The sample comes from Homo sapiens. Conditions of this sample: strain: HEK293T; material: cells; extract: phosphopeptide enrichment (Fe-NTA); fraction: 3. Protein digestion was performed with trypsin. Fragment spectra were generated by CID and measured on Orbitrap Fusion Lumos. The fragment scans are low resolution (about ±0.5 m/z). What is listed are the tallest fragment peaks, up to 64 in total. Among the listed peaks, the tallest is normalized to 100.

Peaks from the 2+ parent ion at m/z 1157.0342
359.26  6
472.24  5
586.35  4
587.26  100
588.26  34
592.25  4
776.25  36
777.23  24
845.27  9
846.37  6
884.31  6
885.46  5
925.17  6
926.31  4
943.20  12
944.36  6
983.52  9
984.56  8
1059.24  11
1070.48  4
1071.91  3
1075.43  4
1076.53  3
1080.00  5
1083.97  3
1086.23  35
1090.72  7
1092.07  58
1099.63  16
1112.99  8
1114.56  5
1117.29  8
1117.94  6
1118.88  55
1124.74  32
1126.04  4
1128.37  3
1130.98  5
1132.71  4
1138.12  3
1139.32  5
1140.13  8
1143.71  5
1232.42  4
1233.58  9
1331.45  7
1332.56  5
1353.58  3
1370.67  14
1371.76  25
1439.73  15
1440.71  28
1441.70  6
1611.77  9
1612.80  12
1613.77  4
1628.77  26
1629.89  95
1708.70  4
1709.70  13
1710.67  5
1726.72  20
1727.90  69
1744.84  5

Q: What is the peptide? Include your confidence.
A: [+229.1629]-ELDPSLVSANDS[+79.9663]PSGMQTR
Posterior probability: 90%
Competing matches: [+229.1629]-ELDPSLVSANDSPS[+79.9663]GMQTR (5%)
Positional isomers that this scan does not fully resolve.

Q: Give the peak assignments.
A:
- 592.25: y5
- 776.25: y7
- 943.20: y8
- 1629.89: y15
- 1726.72: y16
- 359.26: b1
- 472.24: b2
- 587.26: b3
- 983.52: b7
- 1070.48: b8
- 1370.67: b11
- 845.27: y8-H3PO4
- 1232.42: y12-H3PO4
- 1331.45: y13-H3PO4
- 1628.77: y16-H3PO4
- 1708.70: y16-H2O
- 1709.70: y16-NH3
- 1353.58: b11-NH3
- 1439.73: b12-H3PO4
- 588.26: b3 M+1
- 944.36: y8 M+1
- 1332.56: y13-H3PO4 M+1
- 1710.67: y16-NH3 M+1

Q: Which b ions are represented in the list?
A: b1, b2, b3, b7, b8 and b11.